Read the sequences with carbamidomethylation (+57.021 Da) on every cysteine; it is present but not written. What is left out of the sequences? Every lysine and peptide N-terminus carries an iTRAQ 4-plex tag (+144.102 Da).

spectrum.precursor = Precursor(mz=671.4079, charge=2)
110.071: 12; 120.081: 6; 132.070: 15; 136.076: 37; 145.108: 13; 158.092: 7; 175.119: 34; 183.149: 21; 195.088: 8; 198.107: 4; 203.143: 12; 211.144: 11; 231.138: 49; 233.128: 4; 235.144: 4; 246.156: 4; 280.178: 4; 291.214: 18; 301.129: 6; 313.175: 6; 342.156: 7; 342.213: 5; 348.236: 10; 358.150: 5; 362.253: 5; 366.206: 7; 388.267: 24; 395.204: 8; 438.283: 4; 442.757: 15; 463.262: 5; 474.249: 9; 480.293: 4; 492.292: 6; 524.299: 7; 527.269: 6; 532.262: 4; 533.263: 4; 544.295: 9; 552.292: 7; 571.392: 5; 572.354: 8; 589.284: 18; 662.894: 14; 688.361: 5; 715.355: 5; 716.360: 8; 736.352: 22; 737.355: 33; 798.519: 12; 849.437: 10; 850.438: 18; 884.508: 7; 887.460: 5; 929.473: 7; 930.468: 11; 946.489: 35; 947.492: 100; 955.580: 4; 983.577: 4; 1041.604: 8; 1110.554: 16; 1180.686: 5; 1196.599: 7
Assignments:
intact tag: 145.108
y1-NH3: 158.092
y1: 175.119
y2: 246.156
y3-NH3: 342.213
b6 2+: 442.757
b7 2+: 492.292
b3-NH3: 527.269
b3: 544.295
y5: 572.354
precursor-NH3 2+: 662.894
y7: 798.519
b6: 884.508
a7: 955.580
b7: 983.577
y9: 1041.604
First choice: RQDLLNVLAR
ID confidence: 0.99
Other contenders: none in contention
Calculated monoisotopic mass: 1340.8010 Da; Intensity explained: 20%; Bond coverage: 7 of 9; Neutral mass: 1340.801 Da; Residues the ladder does not order: Q2-D3

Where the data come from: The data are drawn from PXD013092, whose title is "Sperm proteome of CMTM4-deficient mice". The biological material was derived from Mus musculus. Experimental condition: material: sperm; itraq mix: Cmtm4 knockout and wild type. Proteins were cut into peptides with trypsin. For these measurements the instrument was Q Exactive.